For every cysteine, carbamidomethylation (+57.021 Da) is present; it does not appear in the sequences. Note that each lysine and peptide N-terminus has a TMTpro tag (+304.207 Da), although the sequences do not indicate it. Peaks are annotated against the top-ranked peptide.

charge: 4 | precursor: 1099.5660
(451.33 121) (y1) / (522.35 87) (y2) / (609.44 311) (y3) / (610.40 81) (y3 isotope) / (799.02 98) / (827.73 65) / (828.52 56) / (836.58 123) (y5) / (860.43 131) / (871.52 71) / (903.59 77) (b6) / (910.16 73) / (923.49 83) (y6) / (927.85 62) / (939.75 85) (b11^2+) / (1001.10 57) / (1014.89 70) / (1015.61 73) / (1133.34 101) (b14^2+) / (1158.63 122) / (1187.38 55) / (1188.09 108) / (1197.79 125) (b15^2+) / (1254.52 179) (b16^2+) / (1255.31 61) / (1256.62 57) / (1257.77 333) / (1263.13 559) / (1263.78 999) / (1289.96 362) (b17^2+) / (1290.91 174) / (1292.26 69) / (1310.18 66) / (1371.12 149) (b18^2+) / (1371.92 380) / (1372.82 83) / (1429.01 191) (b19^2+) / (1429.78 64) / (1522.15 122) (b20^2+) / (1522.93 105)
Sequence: ATAELIWLNEKEEEELAYDWSDNNSNISAK [fairly confident]
Mods: only the fixed ones | Chemical formula: C176[13C]21H303N41[15N]6O65 | Error: -0.6 ppm | Bonds covered: 14 of 29 | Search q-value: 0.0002 | Species: Homo sapiens

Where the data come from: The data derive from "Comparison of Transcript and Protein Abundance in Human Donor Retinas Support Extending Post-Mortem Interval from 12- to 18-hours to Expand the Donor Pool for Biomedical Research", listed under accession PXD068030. Derived from Homo sapiens. The sample: material: retina (macular punch inferior to fovea); mixed in multiplex: post-mortem interval 12 h and 18 h, 7 donors; fraction: high pH fraction 27% acetonitrile. enzyme=trypsin. Which instrument and fragmentation? Orbitrap Eclipse and CID. The fragment scans are low resolution (about ±0.5 m/z).